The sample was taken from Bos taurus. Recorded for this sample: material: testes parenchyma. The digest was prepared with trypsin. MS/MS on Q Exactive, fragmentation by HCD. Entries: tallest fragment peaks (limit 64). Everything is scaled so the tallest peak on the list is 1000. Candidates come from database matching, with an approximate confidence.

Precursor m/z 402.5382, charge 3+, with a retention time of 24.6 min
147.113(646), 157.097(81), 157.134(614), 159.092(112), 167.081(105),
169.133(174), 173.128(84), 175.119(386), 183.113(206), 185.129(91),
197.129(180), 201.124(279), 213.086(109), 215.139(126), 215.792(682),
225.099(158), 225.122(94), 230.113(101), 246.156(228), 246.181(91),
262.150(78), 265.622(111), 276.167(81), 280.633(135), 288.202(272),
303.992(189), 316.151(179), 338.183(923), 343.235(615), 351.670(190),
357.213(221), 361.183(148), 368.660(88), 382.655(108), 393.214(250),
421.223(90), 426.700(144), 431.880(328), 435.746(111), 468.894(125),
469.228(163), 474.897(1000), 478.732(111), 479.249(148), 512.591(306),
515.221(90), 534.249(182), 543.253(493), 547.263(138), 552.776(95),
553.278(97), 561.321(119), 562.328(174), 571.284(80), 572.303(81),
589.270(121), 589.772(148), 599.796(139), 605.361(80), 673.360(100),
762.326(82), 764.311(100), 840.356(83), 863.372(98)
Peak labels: 147.113 = y1, 343.235 = y3, 435.746 = y7^2+, 382.655 = b6^2+, 764.311 = b6, 863.372 = b7, 553.278 = y9^2+ isotope, 552.776 = y9^2+, 246.181 = y2, 605.361 = y5
Possible peptides:
1. TM[+15.9949]SHQYVPVK 90%
Molecular formula: C53H84N14O16S | Precursor error: +1.4 ppm | Bonds covered: 7 of 9 | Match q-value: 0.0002 | Source protein: Uveal autoantigen with coiled-coil domains and ankyrin repeats protein (UACA, Q8HYY4) | Protein positions: 839-848 | Observed mass: 1204.593 Da | Residues the ladder does not order: M2-S3, H4-Q5